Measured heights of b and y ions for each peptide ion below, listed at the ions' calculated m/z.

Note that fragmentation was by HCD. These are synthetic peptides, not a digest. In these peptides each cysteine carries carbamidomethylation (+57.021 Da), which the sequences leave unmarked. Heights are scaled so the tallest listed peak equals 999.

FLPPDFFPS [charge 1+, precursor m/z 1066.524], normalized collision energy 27
203.103 10 y2
261.160 20 b2
709.319 20 y6
717.361 80 b6
806.372 999 y7
864.429 330 b7

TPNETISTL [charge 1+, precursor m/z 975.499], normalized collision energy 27
199.108 152 b2
313.151 87 b3
320.182 43 y3
442.193 803 b4
534.313 22 y5
543.241 999 b5
656.325 706 b6
663.356 33 y6
743.357 326 b7
777.399 33 y7
844.405 130 b8
874.452 98 y8

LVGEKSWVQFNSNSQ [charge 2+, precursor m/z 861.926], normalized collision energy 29
147.076 619 y1
213.160 430 b2
234.108 999 y2
270.181 130 b3
348.151 230 y3
399.224 220 b4
435.183 230 y4
450.253 10 b8 2+
514.282 70 b9 2+
527.319 170 b5
549.226 220 y5
587.816 20 b10 2+
614.351 260 b6
644.838 40 b11 2+
688.354 130 b12 2+
696.295 270 y6
755.850 10 y13 2+
788.891 110 b14 2+
800.430 320 b7
824.353 220 y7
899.499 679 b8
923.422 50 y8
1027.557 440 b9
1109.501 20 y9
1174.625 250 b10
1196.533 20 y10
1288.668 210 b11
1324.628 50 y11
1375.700 110 b12
1453.671 20 y12
1489.743 120 b13
1510.692 150 y13
1576.775 40 b14

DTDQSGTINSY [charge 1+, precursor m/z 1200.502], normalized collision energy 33
217.082 659 b2
269.113 136 y2
332.109 409 b3
383.156 340 y3
460.167 863 b4
496.240 114 y4
547.199 999 b5
604.221 272 b6
705.269 863 b7
818.353 182 b8

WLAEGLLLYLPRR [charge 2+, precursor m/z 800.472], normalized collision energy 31
175.119 999 y1
300.171 500 b2
428.273 250 y3
550.851 749 y9 2+
650.890 500 y11 2+
783.440 250 b7
1300.774 250 y11

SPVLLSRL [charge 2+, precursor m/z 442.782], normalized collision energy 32
132.102 110 y1
185.092 310 b2
284.160 200 b3
288.203 20 y2
375.235 220 y3
397.245 40 b4
399.266 90 y7 2+
488.319 669 y4
601.403 999 y5
700.472 629 y6
797.524 40 y7

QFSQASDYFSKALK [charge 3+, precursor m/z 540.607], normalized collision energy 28
147.113 173 y1
260.197 49 y2
273.684 25 y5 2+
276.134 86 b2
331.234 62 y3
347.218 99 y6 2+
363.166 99 b3
428.750 358 y7 2+
459.329 49 y4
486.263 136 y8 2+
491.225 25 b4
529.779 567 y9 2+
546.361 345 y5
562.262 25 b5
565.298 999 y10 2+
629.327 160 y11 2+
672.843 666 y12 2+
693.429 358 y6
737.354 25 b13 2+
764.321 49 b7
856.493 160 y7
971.520 111 y8
1058.552 111 y9
1129.589 86 y10

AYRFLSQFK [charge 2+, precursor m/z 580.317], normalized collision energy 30
147.113 500 y1
294.181 500 y2
391.209 83 b3
509.272 166 y4
651.361 250 b5
738.393 250 b6
769.424 166 y6
866.452 999 b7
1013.520 500 b8